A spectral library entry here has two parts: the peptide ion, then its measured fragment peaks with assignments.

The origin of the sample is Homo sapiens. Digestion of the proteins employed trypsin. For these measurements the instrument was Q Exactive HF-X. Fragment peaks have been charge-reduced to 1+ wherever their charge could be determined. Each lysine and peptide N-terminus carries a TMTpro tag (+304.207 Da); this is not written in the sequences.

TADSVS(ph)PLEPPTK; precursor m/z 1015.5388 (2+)
- 110.072 (0.07)
- 121.029 (0.03)
- 136.076 (0.03)
- 138.055 (0.35)
- 144.066 (0.05)
- 167.034 (0.02)
- 168.066 (0.10)
- 173.150 (0.02)
- 175.119 (0.11)
- 186.076 (0.05)
- 204.087 (0.08)
- 230.170 (0.13)
- 232.177 (0.02)
- 233.180 (0.06)
- 248.194 (0.02)
- 272.172 (0.10)
- 274.092 (0.04)
- 300.448 (0.07)
- 304.161 (0.03)
- 305.214 (0.12) tag ion
- 323.224 (0.20)
- 388.288 (0.05)
- 404.284 (0.02)
- 406.263 (0.08) b1
- 451.320 (0.19) y1
- 477.299 (0.04) b2
- 485.277 (0.02)
- 532.273 (0.03)
- 552.369 (0.04) y2
- 586.336 (0.04)
- 591.358 (0.03)
- 592.327 (0.18) b3
- 621.336 (0.02)
- 622.338 (0.05)
- 649.422 (0.12) y3
- 661.348 (0.02) b4-H2O
- 679.360 (0.08) b4
- 728.463 (0.03) y4-H2O
- 745.470 (0.02)
- 746.474 (1.00) y4
- 750.433 (0.04) a5
- 760.416 (0.02) b5-H2O
- 778.427 (0.04) b5
- 846.438 (0.03)
- 847.449 (0.26) b6-H3PO4
- 857.508 (0.05) y5-H2O
- 859.442 (0.03)
- 865.460 (0.04)
- 875.515 (0.02) y5
- 926.494 (0.02)
- 944.503 (0.02) b7-H3PO4
- 1029.592 (0.02)
- 1057.583 (0.06) b8-H3PO4
- 1085.651 (0.05) y7
- 1158.636 (0.04)
- 1168.614 (0.02)
- 1186.630 (0.24) b9-H3PO4
- 1284.603 (0.02) b9
- 1735.879 (0.08)
- 1753.893 (0.05)
- 1771.947 (0.02)
- 1774.970 (0.04)
- 1914.083 (0.03)
- 1932.094 (0.11)
Est. probability: 0.99

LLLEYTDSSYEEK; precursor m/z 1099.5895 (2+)
- 110.071 (0.05)
- 120.081 (0.06)
- 136.076 (0.05) imm(Y)
- 138.055 (0.48)
- 144.066 (0.04)
- 168.066 (0.20)
- 173.150 (0.05)
- 175.119 (0.08)
- 179.170 (0.05)
- 186.076 (0.09)
- 204.087 (0.21)
- 227.103 (0.04)
- 230.170 (0.47)
- 233.180 (0.13)
- 248.194 (0.08)
- 274.092 (0.09)
- 300.453 (0.04)
- 305.214 (0.50) tag ion
- 323.224 (0.20)
- 348.256 (0.05)
- 366.139 (0.04)
- 374.236 (0.05)
- 388.288 (0.15)
- 390.303 (0.46) a1
- 418.298 (1.00) b1
- 434.257 (0.04)
- 450.318 (0.04)
- 451.320 (0.58) y1
- 503.388 (0.06) a2
- 531.383 (0.76) b2
- 548.375 (0.06)
- 562.353 (0.06) y2-H2O
- 580.363 (0.35) y2
- 616.474 (0.05) a3
- 644.467 (0.43) b3
- 709.404 (0.18) y3
- 715.431 (0.06)
- 773.510 (0.61) b4
- 862.487 (0.04)
- 872.467 (0.13) y4
- 908.578 (0.06) a5
- 933.520 (0.05)
- 936.573 (0.13) b5
- 959.501 (0.14) y5
- 1038.622 (0.05)
- 1046.531 (0.36) y6
- 1152.648 (0.27) b7
- 1161.560 (0.18) y7
- 1239.681 (0.06) b8
- 1262.609 (0.18) y8
- 1309.707 (0.05)
- 1326.709 (0.04) b9
- 1425.667 (0.20) y9
- 1555.716 (0.07)
- 1619.816 (0.06)
- 1668.796 (0.09)
- 1748.867 (0.07)
- 1781.880 (0.08)
- 1970.023 (0.04)
- 1999.105 (0.09)
- 2027.044 (0.04)
- 2038.037 (0.13)
- 2042.044 (0.31)
- 2198.171 (0.25) precursor
Est. probability: 0.99

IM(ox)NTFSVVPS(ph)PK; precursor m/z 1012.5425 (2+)
- 110.072 (0.37)
- 112.088 (0.09)
- 120.081 (0.13) imm(F)
- 136.062 (0.08)
- 136.076 (0.11)
- 138.055 (0.84)
- 144.066 (0.09)
- 167.082 (0.10)
- 168.066 (0.26)
- 169.097 (0.08)
- 173.150 (0.10)
- 175.119 (0.33)
- 186.076 (0.21)
- 197.045 (0.07)
- 204.087 (0.21)
- 227.103 (0.11)
- 230.170 (0.54)
- 233.181 (0.17)
- 274.092 (0.13)
- 300.438 (0.19)
- 300.452 (0.15)
- 305.214 (0.50) tag ion
- 323.224 (0.42)
- 348.257 (0.25)
- 374.237 (0.06)
- 376.252 (0.09)
- 376.288 (0.10)
- 388.290 (0.16)
- 390.305 (0.10) a1
- 404.282 (0.25)
- 410.457 (0.06)
- 418.299 (0.31) b1
- 447.325 (0.09)
- 451.321 (0.65) y1
- 467.267 (0.13)
- 487.320 (0.10)
- 488.752 (0.12)
- 494.656 (0.06)
- 501.339 (0.08) b2-CH4SO
- 548.375 (0.77) y2
- 552.369 (0.09)
- 627.380 (0.10)
- 645.391 (1.00)
- 660.402 (0.07)
- 662.373 (0.07)
- 665.453 (0.07)
- 693.443 (0.08)
- 709.931 (0.13)
- 714.448 (0.60) y4-H3PO4
- 716.426 (0.07) b4-CH4SO
- 863.498 (0.09) b5-CH4SO
- 931.565 (0.08)
- 950.530 (0.18) b6-CH4SO
- 1014.528 (0.09) b6
- 1031.588 (0.12)
- 1047.823 (0.06)
- 1049.597 (0.15) b7-CH4SO
- 1095.591 (0.10) b7-H2O
- 1113.596 (0.14) b7
- 1148.670 (0.35) b8-CH4SO
- 1212.664 (0.17) b8
- 1244.692 (0.09)
- 1513.685 (0.08)
- 1554.595 (0.07)
Est. probability: 0.99

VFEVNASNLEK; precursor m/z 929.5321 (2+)
- 110.072 (0.31)
- 112.087 (0.07)
- 120.081 (0.07) imm(F)
- 136.076 (0.09)
- 138.055 (0.39)
- 155.081 (0.06)
- 168.066 (0.12)
- 169.097 (0.06)
- 173.150 (0.10)
- 175.119 (0.40)
- 181.061 (0.10)
- 199.071 (0.30)
- 204.087 (0.06)
- 227.066 (0.73)
- 230.170 (0.58)
- 232.177 (0.08)
- 233.180 (0.18)
- 272.172 (0.12)
- 298.139 (0.17)
- 300.444 (0.14)
- 305.214 (0.66) tag ion
- 323.224 (0.55)
- 326.135 (0.10)
- 343.210 (0.32)
- 348.257 (0.06)
- 376.252 (0.06)
- 376.288 (0.29) a1
- 388.287 (0.20)
- 392.246 (0.06)
- 404.283 (0.65) b1
- 418.299 (0.07)
- 426.246 (0.07)
- 434.257 (0.09)
- 442.235 (0.06)
- 450.317 (0.05)
- 451.320 (1.00) y1
- 483.269 (0.08)
- 551.351 (0.23) b2
- 564.405 (0.13)
- 580.361 (0.21) y2
- 652.400 (0.08) a3
- 665.346 (0.09)
- 677.380 (0.13)
- 680.395 (0.56) b3
- 693.447 (0.17) y3
- 751.469 (0.08) a4
- 762.469 (0.07)
- 779.464 (0.20) b4
- 807.491 (0.08) y4
- 893.506 (0.16) b5
- 894.520 (0.17) y5
- 964.544 (0.11) b6
- 965.556 (0.12) y6
- 1051.575 (0.07) b7
- 1079.603 (0.23) y7
- 1131.654 (0.06)
- 1165.616 (0.12) b8
- 1178.669 (0.06) y8
- 1278.699 (0.07) b9
- 1407.748 (0.06) b10
- 1696.920 (0.11)
- 1700.922 (0.11)
- 1703.937 (0.26)
- 1858.056 (0.36) precursor
Est. probability: 0.99